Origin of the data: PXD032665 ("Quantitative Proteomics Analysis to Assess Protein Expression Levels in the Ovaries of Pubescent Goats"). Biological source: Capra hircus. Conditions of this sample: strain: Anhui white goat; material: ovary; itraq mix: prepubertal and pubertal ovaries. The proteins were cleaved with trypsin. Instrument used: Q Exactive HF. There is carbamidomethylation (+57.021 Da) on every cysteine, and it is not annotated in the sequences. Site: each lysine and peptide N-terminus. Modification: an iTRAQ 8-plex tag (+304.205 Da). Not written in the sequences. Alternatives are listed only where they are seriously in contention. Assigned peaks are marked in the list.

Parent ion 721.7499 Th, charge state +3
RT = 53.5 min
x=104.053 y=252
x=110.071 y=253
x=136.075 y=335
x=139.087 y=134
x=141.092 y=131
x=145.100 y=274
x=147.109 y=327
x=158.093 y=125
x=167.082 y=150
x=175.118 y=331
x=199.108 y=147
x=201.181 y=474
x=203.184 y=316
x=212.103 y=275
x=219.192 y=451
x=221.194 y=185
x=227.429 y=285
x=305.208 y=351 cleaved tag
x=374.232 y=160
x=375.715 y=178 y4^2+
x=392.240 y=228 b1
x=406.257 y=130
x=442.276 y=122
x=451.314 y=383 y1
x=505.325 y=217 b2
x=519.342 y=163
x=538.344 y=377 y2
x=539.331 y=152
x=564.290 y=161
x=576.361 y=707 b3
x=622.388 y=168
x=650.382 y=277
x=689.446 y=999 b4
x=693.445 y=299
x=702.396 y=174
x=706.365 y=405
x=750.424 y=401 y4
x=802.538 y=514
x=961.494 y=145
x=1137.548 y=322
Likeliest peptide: SIALLLTDAPNPN[+0.9840]SK
Estimated confidence: 98%
Chemical formula: C82[13C]14H163N23[15N]2O30
Precursor error: -6.0 ppm
Share of listed intensity explained: 33%
Bonds covered: 7 of 14
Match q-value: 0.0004
Taxon: Capra hircus
Neutral mass: 2162.228 Da